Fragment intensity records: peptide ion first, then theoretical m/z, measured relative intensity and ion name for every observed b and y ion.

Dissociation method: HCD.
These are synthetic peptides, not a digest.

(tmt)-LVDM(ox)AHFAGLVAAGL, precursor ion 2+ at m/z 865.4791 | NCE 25
189.123(0.02) = y2
260.160(0.02) = y3
331.198(0.03) = y4
343.254(0.02) = b1
430.266(0.04) = y5
442.323(0.02) = b2
530.278(0.11) = b7 2+
557.350(0.05) = b3
565.797(0.15) = b8 2+
594.308(0.44) = b9 2+
600.372(0.01) = y7
650.850(0.88) = b10 2+
671.409(0.02) = y8
700.384(0.99) = b11 2+
735.902(1.00) = b12 2+
771.421(0.65) = b13 2+
775.422(0.03) = b5
799.932(0.31) = b14 2+
818.477(0.02) = y9
912.481(0.07) = b6
1059.549(0.04) = b7
1130.587(0.04) = b8
1173.609(0.02) = y12
1187.608(0.01) = b9
1300.692(0.03) = b10
1399.760(0.01) = b11

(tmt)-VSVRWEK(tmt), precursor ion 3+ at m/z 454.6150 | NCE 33
329.239(0.27) = b1
336.224(1.00) = b4 2+
346.202(0.09) = y3 2+
376.276(1.00) = y1
416.271(0.64) = b2
429.263(0.09) = b5 2+
473.787(0.09) = y5 2+
493.785(0.36) = b6 2+
505.318(0.91) = y2
515.339(0.36) = b3
517.303(0.45) = y6 2+
691.398(0.73) = y3

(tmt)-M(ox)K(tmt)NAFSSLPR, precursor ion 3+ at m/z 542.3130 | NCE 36
175.119(1.00) = y1
272.172(0.54) = y2
367.735(0.10) = b2 2+
377.206(0.08) = b1
385.256(0.12) = y3
424.757(0.14) = b3 2+
460.275(0.26) = b4 2+
472.288(0.20) = y4
533.810(0.10) = b5 2+
559.320(0.34) = y5
577.326(0.16) = b6 2+
620.842(0.42) = b7 2+
624.867(0.60) = y9 2+
677.384(0.18) = b8 2+
706.388(0.28) = y6
725.910(0.04) = b9 2+
777.425(0.16) = y7
891.468(0.18) = y8